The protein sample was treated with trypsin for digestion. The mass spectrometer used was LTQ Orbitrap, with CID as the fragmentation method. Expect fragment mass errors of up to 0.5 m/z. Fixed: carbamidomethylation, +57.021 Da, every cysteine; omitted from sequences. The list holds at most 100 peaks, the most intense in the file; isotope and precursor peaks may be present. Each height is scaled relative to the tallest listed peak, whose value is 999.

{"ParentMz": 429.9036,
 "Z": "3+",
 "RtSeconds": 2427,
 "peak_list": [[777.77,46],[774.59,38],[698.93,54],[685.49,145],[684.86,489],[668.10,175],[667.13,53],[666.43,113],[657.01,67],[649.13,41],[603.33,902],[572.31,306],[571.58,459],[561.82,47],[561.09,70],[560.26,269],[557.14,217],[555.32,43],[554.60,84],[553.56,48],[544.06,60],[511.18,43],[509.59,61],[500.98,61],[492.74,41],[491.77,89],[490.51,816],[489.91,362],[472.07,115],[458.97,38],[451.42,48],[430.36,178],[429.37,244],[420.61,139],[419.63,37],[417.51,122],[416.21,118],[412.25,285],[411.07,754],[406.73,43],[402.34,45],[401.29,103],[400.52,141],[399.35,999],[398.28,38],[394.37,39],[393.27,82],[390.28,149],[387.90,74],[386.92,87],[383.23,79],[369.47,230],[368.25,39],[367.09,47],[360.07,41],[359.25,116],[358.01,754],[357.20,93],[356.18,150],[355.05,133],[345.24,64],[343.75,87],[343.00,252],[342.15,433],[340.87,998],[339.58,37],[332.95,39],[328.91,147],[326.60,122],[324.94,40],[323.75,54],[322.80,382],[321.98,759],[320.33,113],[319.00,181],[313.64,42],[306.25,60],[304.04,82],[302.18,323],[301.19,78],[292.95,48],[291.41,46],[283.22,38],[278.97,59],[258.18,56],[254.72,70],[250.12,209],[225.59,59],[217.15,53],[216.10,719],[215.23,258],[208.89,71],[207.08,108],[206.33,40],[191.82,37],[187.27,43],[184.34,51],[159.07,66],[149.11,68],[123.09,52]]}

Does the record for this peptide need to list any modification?
The answer is no.

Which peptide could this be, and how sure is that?
1. SSLVNAILGEER, probability 99%

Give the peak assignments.
mz,ion
304.04,y2
490.51,y4
603.33,y5
302.18,y5^2
572.31,b6
685.49,b7
416.21,y3-NH3
557.14,y10^2 or b11^2

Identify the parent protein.
GTPase Der (der, A0A2T5ILJ8), residues 189 to 200.

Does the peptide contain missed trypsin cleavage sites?
The peptide contains none.